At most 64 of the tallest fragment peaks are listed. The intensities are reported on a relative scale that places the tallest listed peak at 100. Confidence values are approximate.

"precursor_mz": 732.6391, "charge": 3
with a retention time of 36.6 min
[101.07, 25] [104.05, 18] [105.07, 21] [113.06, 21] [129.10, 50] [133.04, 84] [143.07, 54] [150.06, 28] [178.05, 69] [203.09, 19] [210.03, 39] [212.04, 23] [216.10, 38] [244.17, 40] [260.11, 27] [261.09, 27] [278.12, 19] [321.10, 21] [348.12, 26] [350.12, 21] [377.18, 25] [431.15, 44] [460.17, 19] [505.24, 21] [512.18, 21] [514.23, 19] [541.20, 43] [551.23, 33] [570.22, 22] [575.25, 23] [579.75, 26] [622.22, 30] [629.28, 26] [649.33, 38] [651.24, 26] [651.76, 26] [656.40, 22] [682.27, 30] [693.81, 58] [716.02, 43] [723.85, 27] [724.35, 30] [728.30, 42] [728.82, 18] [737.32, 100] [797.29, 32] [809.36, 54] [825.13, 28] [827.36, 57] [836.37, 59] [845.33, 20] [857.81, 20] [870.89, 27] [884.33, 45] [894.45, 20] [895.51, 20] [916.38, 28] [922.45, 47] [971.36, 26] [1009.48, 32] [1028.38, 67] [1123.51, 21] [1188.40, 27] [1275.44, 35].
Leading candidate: SRM(ox)PIC(cam)EHMVESPTC(cam)SQM
Match confidence: fairly confident, 85%
Not ruled out: SRMPIC(cam)EHM(ox)VESPTC(cam)SQM, doubtful, 10%
Too few site-determining ions to place the modification firmly.
Modifications: oxidation on M3, carbamidomethylation on C6 and carbamidomethylation on C15
Formula: C86H142N26O31S5
Calculated monoisotopic mass: 2194.8938 Da
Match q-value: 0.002
Protein: Serine protease inhibitor Kazal-type 4 (SPINK4, O60575)
Peak annotations (best match):
| m/z | ion |
|---|---|
| 101.07 | imm. Q |
| 104.05 | imm. M |
| 133.04 | imm. C(cam) |
| 150.06 | y1 |
| 260.11 | y2-H2O |
| 261.09 | y2-NH3 |
| 278.12 | y2 |
| 348.12 | y3-NH3 |
| 514.23 | b8(2+) |
| 579.75 | b9(2+) |
| 629.28 | b10(2+) |
| 693.81 | b11(2+) |
| 737.32 | b12(2+) |
| 827.36 | b14-H2O(2+) |
| 836.37 | b14(2+) |
| 916.38 | b15(2+) |

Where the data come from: Sample source (organism): Homo sapiens. Experimental condition: genotype: wild type. The samples were not digested with a protease. The instrument used was Orbitrap Exploris 480.